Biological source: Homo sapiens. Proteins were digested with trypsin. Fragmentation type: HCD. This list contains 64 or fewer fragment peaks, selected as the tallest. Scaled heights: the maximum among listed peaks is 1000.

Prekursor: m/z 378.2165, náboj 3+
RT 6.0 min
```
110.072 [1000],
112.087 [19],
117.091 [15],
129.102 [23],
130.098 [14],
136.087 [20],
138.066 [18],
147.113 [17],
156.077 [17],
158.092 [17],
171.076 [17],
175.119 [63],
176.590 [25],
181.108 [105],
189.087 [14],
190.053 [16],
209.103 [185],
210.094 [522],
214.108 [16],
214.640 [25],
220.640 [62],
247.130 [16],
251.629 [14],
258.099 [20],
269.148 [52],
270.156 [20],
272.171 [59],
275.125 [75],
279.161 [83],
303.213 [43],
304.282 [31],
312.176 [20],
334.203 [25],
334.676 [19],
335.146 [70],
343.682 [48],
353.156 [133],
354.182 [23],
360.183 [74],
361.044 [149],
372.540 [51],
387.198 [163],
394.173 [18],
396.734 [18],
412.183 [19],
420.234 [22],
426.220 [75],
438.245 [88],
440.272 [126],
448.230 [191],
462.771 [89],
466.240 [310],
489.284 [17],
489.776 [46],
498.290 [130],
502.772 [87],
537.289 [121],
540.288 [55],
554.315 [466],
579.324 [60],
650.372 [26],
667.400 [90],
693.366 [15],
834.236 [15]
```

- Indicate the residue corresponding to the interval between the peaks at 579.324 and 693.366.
  The difference is 114.042, which corresponds to asparagine (N), residue mass 114.043.

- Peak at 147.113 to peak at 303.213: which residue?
  Peak-to-peak difference 156.100; matches arginine (R), residue mass 156.101.

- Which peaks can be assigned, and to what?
  y1 +K	147.113
y2 +R	303.213
y3 +H	440.272
y3^2	220.640
y4 +N	554.315
y5 +I	667.400
y5^2	334.203
y8^2 +GSL	462.771
y9^2 +A	498.290
b2 +HA	209.103
b4 +GS	353.156
b5 +L	466.240
b6 +I	579.324
b7 +N	693.366
y1-H2O	129.102
y4-NH3	537.289
y4-NH3^2	269.148
y5-NH3	650.372
y9-H2O^2	489.284
y9-NH3^2	489.776
b4-H2O	335.146
b5-H2O	448.230
a2	181.108
a5	438.245
parent-NH3^3	372.540
imm H	110.072
imm R-NH3	112.087

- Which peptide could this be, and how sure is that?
  HAGSLINHRK - 99%

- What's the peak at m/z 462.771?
  The ion observed at m/z 462.771 is y8^2. It represents the last 8 residues (GSLINHRK), charge 2+.

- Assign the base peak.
  At m/z 110.072: imm H, corresponding to the immonium ion of histidine.

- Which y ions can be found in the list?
  y1, y2, y3, y4, y5, y8 and y9.

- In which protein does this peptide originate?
  Zinc finger protein 646 (ZNF646, O15015), residues 385 to 394.